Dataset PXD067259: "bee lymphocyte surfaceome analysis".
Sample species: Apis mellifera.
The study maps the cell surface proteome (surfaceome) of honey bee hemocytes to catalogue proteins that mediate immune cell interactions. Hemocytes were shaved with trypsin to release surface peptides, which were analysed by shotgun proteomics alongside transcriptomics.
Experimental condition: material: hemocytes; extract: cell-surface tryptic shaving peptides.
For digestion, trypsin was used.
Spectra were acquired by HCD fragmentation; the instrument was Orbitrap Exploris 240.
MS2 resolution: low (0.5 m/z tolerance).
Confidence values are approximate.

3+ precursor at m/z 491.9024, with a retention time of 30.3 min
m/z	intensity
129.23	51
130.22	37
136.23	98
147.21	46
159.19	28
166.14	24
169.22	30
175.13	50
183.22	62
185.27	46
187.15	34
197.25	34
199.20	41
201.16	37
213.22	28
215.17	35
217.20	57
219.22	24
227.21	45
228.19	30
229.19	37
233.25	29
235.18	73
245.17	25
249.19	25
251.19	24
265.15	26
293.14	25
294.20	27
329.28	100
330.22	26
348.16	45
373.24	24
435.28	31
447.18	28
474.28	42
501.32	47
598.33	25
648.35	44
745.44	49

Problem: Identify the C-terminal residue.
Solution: Arginine [R].

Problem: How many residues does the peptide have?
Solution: 13 residues in total.

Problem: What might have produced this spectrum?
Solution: HPMSYLPFGDGPR
Estimated confidence: 99%

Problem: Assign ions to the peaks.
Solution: 136.23 (immonium Y), 175.13 (y1), 217.20 (b2-H2O), 227.21 (b4^2), 235.18 (b2), 251.19 (y5^2), 329.28 (y3), 348.16 (b3-H2O), 373.24 (y7^2), 435.28 (b4-H2O), 501.32 (y5), 598.33 (b5-H2O), 648.35 (y6), 745.44 (y7)

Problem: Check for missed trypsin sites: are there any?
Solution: Missed cleavages: none.